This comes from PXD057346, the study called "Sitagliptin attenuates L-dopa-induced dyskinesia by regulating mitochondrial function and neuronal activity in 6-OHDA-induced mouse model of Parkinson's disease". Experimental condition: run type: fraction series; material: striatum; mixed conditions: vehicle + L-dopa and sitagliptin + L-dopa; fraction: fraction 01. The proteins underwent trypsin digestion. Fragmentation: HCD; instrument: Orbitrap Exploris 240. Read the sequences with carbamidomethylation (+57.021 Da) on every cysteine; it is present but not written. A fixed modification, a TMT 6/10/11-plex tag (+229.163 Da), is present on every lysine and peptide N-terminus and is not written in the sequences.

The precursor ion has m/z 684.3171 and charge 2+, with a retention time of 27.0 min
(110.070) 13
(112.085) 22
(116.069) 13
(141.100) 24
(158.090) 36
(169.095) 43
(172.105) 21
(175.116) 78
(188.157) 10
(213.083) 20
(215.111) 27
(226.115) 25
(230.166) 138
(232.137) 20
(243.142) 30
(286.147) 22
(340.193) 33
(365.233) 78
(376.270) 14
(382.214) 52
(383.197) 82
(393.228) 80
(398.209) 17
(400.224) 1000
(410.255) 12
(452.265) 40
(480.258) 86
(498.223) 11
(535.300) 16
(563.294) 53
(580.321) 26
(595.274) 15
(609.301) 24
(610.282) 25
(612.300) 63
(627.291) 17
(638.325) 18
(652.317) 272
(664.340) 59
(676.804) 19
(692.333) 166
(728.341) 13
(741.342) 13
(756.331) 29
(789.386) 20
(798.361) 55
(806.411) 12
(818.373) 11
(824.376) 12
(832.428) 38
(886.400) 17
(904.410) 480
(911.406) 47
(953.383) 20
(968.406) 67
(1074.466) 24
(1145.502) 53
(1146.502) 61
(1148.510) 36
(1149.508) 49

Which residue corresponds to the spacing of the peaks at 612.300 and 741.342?
Measured gap 129.042 versus residue mass 129.043: a match to glutamate (E).

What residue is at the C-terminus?
Arginine, symbol R.

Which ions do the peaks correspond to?
112.085 immonium R-17, 141.100 int(PA-28), 158.090 y1-17, 169.095 int(PA), 175.116 y1, 213.083 int(PD), 215.111 y2-17, 226.115 int(PAG), 230.166 intact tag, 232.137 y2, 286.147 y3-17, 365.233 a1, 382.214 y4-18, 383.197 y4-17, 393.228 b1, 400.224 y4, 452.265 a2, 480.258 b2, 498.223 y5-17, 563.294 b3-64, 595.274 y6-17, 612.300 y6, 627.291 b3, 652.317 precursor-64^2, 692.333 b4-64, 728.341 a4, 741.342 y7, 756.331 b4, 789.386 b5-64, 824.376 y8-64, 904.410 b6-64, 911.406 y9-64, 968.406 b6

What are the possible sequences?
* YSM(ox)EPDPAGR	0.99

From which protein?
Gamma-aminobutyric acid type B receptor subunit 2 (Gabbr2, Q80T41), residues 627 to 636.